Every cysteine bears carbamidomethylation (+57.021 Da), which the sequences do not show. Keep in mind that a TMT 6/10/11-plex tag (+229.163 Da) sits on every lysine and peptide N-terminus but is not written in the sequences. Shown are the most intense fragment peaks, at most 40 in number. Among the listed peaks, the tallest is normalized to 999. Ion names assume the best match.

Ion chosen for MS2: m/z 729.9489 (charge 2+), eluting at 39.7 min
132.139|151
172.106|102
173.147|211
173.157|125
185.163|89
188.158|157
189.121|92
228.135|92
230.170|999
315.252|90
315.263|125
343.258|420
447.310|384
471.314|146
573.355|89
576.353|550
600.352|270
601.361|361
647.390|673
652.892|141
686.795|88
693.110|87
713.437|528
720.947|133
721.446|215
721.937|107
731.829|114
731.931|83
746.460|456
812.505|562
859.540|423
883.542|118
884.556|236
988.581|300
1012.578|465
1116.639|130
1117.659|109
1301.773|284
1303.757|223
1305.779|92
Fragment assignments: {"cleaved tag": 230.170, "y4": 647.390, "b5": 812.505, "y3": 576.353, "b4": 713.437, "b7": 1012.578, "y5": 746.460, "y6": 859.540, "y2": 447.310, "y7": 988.581, "b3": 600.352, "p-18^2+ M+1": 721.446, "b2": 471.314, "p-18^2+": 720.947, "y8": 1116.639, "b6": 883.542}
Top candidate: IQEIVAEAK
Certainty: very high
Backbone bonds with an ion: 7 of 8 | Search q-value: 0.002 | Measured neutral mass: 1457.883 Da | Cleavage: one end was not made by the enzyme | Residues whose order the peaks leave open: A8-K9

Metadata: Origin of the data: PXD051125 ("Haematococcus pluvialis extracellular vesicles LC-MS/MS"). The sample: organism: Haematococcus pluvialis; material: extracellular vesicles from culture medium; treatment: high light (350 µmol/m2/s) and sodium acetate (45 mM) stress; extract: exosome protein extraction kit, tryptic peptides; method: TMT labelling, HPLC fractionation, LC-MS/MS. The peptides come from proteins digested with trypsin.